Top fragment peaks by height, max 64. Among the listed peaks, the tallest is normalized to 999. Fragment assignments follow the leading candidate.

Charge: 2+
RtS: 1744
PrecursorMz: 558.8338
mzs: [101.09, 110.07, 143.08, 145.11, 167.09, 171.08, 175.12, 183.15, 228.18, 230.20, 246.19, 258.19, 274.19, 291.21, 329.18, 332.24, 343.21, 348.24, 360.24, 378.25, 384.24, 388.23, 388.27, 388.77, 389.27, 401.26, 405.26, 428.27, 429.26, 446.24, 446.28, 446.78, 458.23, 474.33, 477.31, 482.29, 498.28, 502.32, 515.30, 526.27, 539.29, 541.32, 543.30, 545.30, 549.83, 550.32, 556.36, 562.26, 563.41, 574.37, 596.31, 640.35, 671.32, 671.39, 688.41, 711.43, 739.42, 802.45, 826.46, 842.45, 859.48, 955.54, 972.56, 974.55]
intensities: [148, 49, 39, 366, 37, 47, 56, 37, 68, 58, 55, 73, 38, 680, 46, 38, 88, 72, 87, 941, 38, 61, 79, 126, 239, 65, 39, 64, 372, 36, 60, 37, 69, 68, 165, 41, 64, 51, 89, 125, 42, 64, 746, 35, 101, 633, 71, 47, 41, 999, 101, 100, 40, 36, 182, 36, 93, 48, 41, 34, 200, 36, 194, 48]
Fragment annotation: 145.11 -> tag ion, 230.20 -> a1, 258.19 -> b1, 274.19 -> y1-NH3, 291.21 -> y1, 360.24 -> y2-H2O, 378.25 -> y2, 401.26 -> a3, 429.26 -> b3, 477.31 -> y3, 515.30 -> a4, 526.27 -> b4-NH3, 543.30 -> b4, 549.83 -> p-H2O 2+, 550.32 -> p-NH3 2+, 556.36 -> y4-H2O, 574.37 -> y4, 640.35 -> b5, 671.39 -> y5-NH3, 688.41 -> y5, 711.43 -> a6, 739.42 -> b6, 802.45 -> y6, 826.46 -> b7, 842.45 -> y7-NH3, 859.48 -> y7
Likeliest peptide: (+144.10)-LGNNPVSK(+144.10) (confident, 99%)
Modified residues: an iTRAQ 4-plex tag on the N-terminus and an iTRAQ 4-plex tag on K8
Formula: C43[13C]6H85N13[15N]2O14
Precursor error: -1.1 ppm
Intensity explained: 72%
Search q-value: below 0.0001
From protein: Apolipoprotein B-100 (APOB, P04114)
Position in protein: 1443-1450
Taxon: Homo sapiens

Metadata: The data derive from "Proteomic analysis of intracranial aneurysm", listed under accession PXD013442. The sample was taken from Homo sapiens. Recorded for this sample: material: brain vessel tissue; groups in itraq mix: control and three intracranial aneurysm subgroups (pooled). Proteins were digested with trypsin. Instrument: LTQ Orbitrap (fragmentation by HCD).